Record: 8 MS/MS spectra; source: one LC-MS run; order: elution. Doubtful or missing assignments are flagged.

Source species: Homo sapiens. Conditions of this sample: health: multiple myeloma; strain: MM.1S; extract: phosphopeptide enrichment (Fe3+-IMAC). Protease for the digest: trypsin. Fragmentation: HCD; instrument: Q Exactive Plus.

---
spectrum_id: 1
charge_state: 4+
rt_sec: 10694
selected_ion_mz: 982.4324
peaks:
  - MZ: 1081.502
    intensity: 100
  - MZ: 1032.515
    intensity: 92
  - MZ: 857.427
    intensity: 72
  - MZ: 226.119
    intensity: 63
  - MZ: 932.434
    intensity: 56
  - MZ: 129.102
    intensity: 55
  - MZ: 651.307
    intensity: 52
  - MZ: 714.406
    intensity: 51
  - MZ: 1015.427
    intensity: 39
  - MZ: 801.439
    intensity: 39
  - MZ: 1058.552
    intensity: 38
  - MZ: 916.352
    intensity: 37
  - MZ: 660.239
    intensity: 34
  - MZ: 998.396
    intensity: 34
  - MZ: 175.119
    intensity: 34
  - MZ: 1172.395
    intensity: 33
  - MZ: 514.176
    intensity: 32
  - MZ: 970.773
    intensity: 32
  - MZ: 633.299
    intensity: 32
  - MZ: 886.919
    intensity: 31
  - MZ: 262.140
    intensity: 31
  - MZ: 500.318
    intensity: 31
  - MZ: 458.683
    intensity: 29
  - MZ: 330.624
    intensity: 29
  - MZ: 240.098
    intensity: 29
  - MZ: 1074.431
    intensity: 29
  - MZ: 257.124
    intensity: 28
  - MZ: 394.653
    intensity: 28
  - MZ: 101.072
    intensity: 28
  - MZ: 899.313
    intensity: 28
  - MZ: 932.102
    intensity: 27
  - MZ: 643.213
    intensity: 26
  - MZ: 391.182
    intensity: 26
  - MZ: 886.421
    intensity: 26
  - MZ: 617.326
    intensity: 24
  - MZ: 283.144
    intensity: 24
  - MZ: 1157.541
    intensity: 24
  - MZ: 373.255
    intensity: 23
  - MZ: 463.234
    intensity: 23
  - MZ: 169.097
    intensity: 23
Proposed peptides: {"QENC[Carbamidomethyl]GAQQVPAGPGTST[Phospho]PPSS[Phospho]PVRTC[Carbamidomethyl]GPLTDEDVVR selected as M+2": "25%", "QENC[Carbamidomethyl]GAQQVPAGPGTS[Phospho]TPPSS[Phospho]PVRTC[Carbamidomethyl]GPLTDEDVVR selected as M+2": "10%", "QENC[Carbamidomethyl]GAQQVPAGPGT[Phospho]STPPSS[Phospho]PVRTC[Carbamidomethyl]GPLTDEDVVR selected as M+2": "10%", "QENC[Carbamidomethyl]GAQQVPAGPGTST[Phospho]PPS[Phospho]SPVRTC[Carbamidomethyl]GPLTDEDVVR selected as M+2": "5%"}
Ion assignments (best match): y1 = 175.119, y3 = 373.255, y5 = 617.326, y15++ = 857.427, y19++ = 1081.502, y27+++ = 970.773, b6 = 660.239, b8 = 916.352, b9 = 1015.427, y16-NH3++ = 932.434, y19-H3PO4++ = 1032.515, b2-H2O = 240.098, b4-H2O = 514.176, b6-NH3 = 643.213, b9-NH3 = 998.396, a1 = 101.072, int(PA) = 169.097, int(PAG) = 226.119, int(QQ) = 257.124

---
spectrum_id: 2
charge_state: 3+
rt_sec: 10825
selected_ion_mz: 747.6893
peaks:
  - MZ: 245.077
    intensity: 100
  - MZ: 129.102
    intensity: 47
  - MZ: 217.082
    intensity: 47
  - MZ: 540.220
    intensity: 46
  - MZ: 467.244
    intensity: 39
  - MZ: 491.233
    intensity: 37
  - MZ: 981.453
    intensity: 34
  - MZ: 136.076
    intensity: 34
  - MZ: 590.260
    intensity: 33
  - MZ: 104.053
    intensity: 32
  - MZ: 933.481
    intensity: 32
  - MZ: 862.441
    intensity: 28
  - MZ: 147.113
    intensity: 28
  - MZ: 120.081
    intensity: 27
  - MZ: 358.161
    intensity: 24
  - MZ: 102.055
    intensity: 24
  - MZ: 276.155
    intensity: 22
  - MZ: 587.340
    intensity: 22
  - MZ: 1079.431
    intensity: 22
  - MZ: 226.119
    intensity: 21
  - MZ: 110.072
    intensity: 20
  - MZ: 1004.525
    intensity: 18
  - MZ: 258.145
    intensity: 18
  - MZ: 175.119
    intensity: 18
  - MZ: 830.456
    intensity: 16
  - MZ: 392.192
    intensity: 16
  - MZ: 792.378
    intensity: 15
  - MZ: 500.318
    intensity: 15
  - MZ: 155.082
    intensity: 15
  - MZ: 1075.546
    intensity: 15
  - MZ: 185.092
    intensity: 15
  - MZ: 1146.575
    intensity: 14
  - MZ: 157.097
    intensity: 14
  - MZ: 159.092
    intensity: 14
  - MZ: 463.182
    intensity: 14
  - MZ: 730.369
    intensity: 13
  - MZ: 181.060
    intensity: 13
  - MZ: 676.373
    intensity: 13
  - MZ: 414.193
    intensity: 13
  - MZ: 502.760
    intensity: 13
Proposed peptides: {"DELADEIANSS[Phospho]GKGALALEEK selected as M+1": "45%", "DELADEIANS[Phospho]SGKGALALEEK selected as M+1": "35%"}
Ion assignments (best match): y1 = 147.113, y2 = 276.155, y8 = 830.456, b2 = 245.077, b3 = 358.161, y1-H2O = 129.102, y2-H2O = 258.145, a2 = 217.082, imm. E = 102.055

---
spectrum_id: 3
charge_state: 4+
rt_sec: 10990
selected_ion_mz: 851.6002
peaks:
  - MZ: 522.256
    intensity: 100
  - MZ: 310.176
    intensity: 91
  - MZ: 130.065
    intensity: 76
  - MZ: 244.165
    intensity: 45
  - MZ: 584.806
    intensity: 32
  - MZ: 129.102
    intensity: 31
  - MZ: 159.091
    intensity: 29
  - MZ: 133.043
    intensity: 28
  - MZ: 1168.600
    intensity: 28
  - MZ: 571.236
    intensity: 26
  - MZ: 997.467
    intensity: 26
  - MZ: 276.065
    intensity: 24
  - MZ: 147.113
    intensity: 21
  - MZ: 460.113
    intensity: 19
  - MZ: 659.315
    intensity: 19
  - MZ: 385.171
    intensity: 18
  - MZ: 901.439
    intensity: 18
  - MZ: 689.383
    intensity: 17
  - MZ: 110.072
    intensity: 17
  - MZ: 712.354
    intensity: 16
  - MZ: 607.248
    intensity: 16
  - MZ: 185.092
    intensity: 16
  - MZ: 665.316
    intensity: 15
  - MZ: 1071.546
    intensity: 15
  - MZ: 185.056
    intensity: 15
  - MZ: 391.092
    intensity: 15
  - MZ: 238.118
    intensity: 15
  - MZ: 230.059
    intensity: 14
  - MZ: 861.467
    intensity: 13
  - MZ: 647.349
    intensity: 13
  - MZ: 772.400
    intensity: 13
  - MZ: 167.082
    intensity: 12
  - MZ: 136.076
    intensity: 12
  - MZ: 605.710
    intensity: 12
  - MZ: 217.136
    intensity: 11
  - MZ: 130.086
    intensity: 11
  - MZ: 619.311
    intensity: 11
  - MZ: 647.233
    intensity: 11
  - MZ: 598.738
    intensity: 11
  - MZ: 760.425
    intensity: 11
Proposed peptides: {"C[Carbamidomethyl]DDS[Phospho]PRTPSNTPSAEADWS[Phospho]PGLELHPDYK selected as M+1": "80%", "C[Carbamidomethyl]DDSPRT[Phospho]PSNTPSAEADWS[Phospho]PGLELHPDYK selected as M+1": "15%"}
Ion assignments (best match): y1 = 147.113, y2 = 310.176, y4 = 522.256, y5 = 659.315, y6 = 772.400, y7 = 901.439, y9 = 1071.546, y10 = 1168.600, y10++ = 584.806, b2 = 276.065, b3 = 391.092, b10++ = 605.710, y1-H2O = 129.102, y1-NH3 = 130.086, y11-H3PO4++ = 619.311, y12-H3PO4++ = 712.354, y18-H3PO4++ = 997.467, b4-H3PO4 = 460.113, b11-H3PO4++ = 607.248, b11-H2O++ = 647.233, a1 = 133.043, int(PS-H2O) = 167.082, int(PS) = 185.092, int(PSAE) = 385.171, int(PSAEAD) = 571.236, int(PGLELH) = 647.349, imm. H = 110.072, imm. Y = 136.076, imm. W = 159.091

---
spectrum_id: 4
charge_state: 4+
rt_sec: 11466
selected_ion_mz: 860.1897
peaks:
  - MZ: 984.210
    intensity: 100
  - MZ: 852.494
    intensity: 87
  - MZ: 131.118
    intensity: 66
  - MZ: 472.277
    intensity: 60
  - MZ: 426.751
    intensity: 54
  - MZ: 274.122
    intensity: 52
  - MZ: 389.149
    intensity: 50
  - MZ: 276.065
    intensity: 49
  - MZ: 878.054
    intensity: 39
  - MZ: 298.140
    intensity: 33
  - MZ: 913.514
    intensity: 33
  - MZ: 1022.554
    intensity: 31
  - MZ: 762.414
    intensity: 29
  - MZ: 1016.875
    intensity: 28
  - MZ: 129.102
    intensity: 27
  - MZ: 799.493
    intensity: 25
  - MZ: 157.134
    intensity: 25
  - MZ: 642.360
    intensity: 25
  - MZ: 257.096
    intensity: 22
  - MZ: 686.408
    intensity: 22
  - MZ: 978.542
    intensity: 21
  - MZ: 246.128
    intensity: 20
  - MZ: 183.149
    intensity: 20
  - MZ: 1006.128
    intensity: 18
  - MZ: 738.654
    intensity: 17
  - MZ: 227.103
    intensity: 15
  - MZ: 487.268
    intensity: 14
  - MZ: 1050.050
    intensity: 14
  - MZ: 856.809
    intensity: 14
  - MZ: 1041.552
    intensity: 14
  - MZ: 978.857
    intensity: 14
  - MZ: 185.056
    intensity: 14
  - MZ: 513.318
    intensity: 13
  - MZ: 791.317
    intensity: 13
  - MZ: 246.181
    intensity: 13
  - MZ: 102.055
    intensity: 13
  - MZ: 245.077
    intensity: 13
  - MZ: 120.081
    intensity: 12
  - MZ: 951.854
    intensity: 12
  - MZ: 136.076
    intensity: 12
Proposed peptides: {"LC[Carbamidomethyl]DPDGLS[Phospho]DEEDQKPVRLPLKVPIELQPR selected as M+1": "90%"}
Bonds covered: 7 of 28; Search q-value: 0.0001; Order not shown by the fragments: L1-C2, P4-D12, Q13-K14, P15-V22, P23-I24, L26-R29
Ion assignments: y4 = 513.318, y5 = 642.360, y7 = 852.494, y7++ = 426.751, y15++ = 878.054, y17++ = 1006.128, b2 = 274.122, b3 = 389.149, a2 = 246.128, imm. E = 102.055

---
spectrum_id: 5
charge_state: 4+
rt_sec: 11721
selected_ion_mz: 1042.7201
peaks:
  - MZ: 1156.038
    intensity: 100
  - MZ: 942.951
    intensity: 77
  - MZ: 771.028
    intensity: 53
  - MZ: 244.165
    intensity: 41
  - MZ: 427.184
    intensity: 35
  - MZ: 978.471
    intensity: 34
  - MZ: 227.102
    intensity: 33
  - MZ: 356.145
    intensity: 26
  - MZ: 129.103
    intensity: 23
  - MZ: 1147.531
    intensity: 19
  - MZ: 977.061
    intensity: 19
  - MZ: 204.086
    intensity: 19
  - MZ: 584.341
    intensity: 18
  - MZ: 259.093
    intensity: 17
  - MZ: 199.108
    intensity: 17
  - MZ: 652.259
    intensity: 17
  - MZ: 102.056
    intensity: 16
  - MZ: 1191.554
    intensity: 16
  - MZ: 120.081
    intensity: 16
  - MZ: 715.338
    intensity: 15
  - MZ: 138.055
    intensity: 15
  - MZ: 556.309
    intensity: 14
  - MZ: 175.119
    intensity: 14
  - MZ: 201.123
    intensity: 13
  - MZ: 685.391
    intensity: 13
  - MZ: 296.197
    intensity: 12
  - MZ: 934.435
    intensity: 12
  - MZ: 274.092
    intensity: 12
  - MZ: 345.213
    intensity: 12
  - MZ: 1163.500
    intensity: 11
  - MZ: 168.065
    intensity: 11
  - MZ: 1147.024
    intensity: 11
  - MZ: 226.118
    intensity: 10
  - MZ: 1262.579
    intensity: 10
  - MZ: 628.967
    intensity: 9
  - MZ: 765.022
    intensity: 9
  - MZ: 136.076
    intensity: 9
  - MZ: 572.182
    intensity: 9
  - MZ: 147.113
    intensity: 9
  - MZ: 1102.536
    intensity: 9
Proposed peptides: {"ISIFDNLDVVS[Phospho]EDEEAPEEAPENGSNKENTETPAATPK selected as M+1": "80%", "IS[Phospho]IFDNLDVVSEDEEAPEEAPENGSNKENTETPAATPK selected as M+1": "10%"}
Ion assignments (best match): y1 = 147.113, y2 = 244.165, y3 = 345.213, y6 = 584.341, y7 = 685.391, y18++ = 942.951, y18+++ = 628.967, y19++ = 978.471, y22++ = 1156.038, y22+++ = 771.028, y23++ = 1191.554, b2 = 201.123, y1-H2O = 129.103, y18-NH3++ = 934.435, y22-H2O++ = 1147.024, y22-NH3++ = 1147.531, b3-H2O = 296.197, int(TP) = 199.108, int(PE) = 227.102, int(EE) = 259.093, int(PEE) = 356.145, int(EEAP) = 427.184, imm. E = 102.056, imm. F = 120.081

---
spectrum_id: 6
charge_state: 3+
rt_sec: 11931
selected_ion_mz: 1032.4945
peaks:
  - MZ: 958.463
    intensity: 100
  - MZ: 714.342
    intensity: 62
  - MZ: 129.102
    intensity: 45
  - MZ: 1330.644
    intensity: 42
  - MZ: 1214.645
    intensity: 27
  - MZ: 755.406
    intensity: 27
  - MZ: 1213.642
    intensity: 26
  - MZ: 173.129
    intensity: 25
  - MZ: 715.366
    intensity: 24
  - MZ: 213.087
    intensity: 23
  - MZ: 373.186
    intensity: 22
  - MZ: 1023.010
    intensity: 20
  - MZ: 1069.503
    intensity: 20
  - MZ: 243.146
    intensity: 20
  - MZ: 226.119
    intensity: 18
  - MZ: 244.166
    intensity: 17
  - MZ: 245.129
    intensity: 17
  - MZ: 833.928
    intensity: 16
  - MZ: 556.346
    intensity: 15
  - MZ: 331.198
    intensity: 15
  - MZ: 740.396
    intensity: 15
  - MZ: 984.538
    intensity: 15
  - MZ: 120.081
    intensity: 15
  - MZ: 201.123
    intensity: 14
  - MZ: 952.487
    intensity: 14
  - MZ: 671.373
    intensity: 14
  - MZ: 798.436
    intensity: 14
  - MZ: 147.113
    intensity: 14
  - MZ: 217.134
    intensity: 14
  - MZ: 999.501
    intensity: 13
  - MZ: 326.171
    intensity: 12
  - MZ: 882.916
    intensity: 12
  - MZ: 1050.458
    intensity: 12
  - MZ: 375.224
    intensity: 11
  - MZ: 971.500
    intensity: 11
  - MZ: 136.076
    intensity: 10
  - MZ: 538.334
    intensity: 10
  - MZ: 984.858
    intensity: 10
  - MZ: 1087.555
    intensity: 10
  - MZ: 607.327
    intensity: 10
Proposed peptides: {"SINKLDS[Phospho]PDPFKLNDPFQPFPGNDSPK selected as M+1": "90%"}
Bonds covered: 10 of 26; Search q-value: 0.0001; Order not shown by the fragments: S1-I2, N3-L5, S7-D9, P10-D15, P16-Q18, P19-F20, P21-D24
Ion assignments: y1 = 147.113, y2 = 244.166, y3 = 331.198, y7 = 714.342, y9 = 958.463, y12 = 1330.644, y18++ = 1023.010, b2 = 201.123, b5 = 556.346, b6 = 671.373, b9 = 1050.458, b15++ = 882.916, y1-H2O = 129.102, y10-NH3 = 1069.503, b5-H2O = 538.334, b7-H3PO4 = 740.396, b15-H3PO4++ = 833.928, a2 = 173.129, p-H3PO4+++ = 999.501, int(PD) = 213.087, int(PF-CO) = 217.134, int(QP) = 226.119, int(NK) = 243.146, int(PF) = 245.129, int(PFQ) = 373.186, imm. F = 120.081

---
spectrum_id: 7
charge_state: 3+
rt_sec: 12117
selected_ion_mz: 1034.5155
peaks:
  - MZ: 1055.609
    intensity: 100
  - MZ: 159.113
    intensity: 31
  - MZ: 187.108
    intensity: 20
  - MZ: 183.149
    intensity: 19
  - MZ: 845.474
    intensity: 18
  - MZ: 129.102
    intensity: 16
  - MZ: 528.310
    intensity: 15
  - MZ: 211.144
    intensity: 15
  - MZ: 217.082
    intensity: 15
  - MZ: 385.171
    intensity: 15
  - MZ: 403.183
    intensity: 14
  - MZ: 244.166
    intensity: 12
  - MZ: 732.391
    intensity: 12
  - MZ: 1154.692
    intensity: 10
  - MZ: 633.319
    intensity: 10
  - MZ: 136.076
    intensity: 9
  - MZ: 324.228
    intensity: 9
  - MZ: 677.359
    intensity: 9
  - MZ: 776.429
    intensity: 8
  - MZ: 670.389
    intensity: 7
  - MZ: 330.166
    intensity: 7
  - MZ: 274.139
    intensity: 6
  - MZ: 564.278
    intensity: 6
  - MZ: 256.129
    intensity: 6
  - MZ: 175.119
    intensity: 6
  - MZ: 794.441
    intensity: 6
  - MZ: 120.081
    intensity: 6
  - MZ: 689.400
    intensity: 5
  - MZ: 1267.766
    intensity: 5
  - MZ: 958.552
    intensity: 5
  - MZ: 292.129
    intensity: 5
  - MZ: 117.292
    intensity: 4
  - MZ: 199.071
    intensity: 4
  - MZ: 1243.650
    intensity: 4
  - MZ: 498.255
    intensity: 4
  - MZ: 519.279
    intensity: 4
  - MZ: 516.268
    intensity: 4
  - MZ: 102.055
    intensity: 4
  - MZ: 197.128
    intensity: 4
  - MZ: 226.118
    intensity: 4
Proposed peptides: {"SVSEINS[Phospho]DDELSGKGYALVPIIVNSSTPK selected as M+2": "40%", "SVSEINSDDELS[Phospho]GKGYALVPIIVNSSTPK selected as M+2": "40%", "SVSEINSDDELSGKGY[Phospho]ALVPIIVNSSTPK selected as M+2": "5%"}
Ion assignments (best match): y2 = 244.166, y5 = 519.279, y6 = 633.319, y7 = 732.391, y8 = 845.474, y9 = 958.552, y10 = 1055.609, y10++ = 528.310, y12 = 1267.766, b2 = 187.108, b3 = 274.139, b4 = 403.183, b5 = 516.268, y1-H2O = 129.102, y24-H3PO4++ = 1243.650, b3-H2O = 256.129, b4-H2O = 385.171, b5-H2O = 498.255, a2 = 159.113, int(PI-CO) = 183.149, int(VP) = 197.128, int(SE-H2O) = 199.071, int(PI) = 211.144, int(SE) = 217.082, int(GYA) = 292.129, int(PII) = 324.228, int(SEI) = 330.166, imm. E = 102.055, imm. Y = 136.076

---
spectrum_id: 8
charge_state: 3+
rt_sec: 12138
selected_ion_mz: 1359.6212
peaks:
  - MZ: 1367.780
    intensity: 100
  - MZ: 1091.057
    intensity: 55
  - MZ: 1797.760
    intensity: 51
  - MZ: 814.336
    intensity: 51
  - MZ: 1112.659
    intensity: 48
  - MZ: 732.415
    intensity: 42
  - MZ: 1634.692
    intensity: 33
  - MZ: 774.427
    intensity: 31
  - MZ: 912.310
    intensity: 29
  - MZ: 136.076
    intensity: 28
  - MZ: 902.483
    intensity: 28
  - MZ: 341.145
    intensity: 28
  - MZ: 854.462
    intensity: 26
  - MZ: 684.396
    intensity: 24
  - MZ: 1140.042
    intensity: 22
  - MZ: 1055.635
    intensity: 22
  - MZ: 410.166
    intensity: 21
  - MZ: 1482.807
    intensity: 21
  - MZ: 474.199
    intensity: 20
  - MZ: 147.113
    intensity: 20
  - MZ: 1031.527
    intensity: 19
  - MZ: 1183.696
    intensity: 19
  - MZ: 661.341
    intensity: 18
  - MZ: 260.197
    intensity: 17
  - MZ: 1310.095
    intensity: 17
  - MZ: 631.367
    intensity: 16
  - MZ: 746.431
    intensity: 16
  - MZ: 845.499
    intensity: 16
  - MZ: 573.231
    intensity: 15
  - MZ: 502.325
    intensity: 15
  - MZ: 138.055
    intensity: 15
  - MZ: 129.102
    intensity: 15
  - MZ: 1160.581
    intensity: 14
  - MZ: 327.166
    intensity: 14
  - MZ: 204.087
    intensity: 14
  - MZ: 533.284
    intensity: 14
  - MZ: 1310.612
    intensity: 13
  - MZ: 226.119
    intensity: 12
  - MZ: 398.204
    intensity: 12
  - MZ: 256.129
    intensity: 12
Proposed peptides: {"RTFQQIQEEEDDDYPGSYS[Phospho]PQDPSAGPLLTEELIK selected as M+1": "80%", "RTFQQIQEEEDDDYPGS[Phospho]YSPQDPSAGPLLTEELIK selected as M+1": "20%"}
Ion assignments (best match): y1 = 147.113, y2 = 260.197, y4 = 502.325, y5 = 631.367, y6 = 732.415, y7 = 845.499, y9 = 1055.635, y10 = 1112.659, y11 = 1183.696, y13 = 1367.780, y13++ = 684.396, y14 = 1482.807, y16++ = 854.462, y21++ = 1140.042, b4 = 533.284, b5 = 661.341, b6 = 774.427, b7 = 902.483, b8 = 1031.527, b9 = 1160.581, b13 = 1634.692, b14 = 1797.760, y1-H2O = 129.102, y21-H3PO4++ = 1091.057, a6 = 746.431, int(PQ) = 226.119, int(PSA) = 256.129, int(PQD) = 341.145, imm. Y = 136.076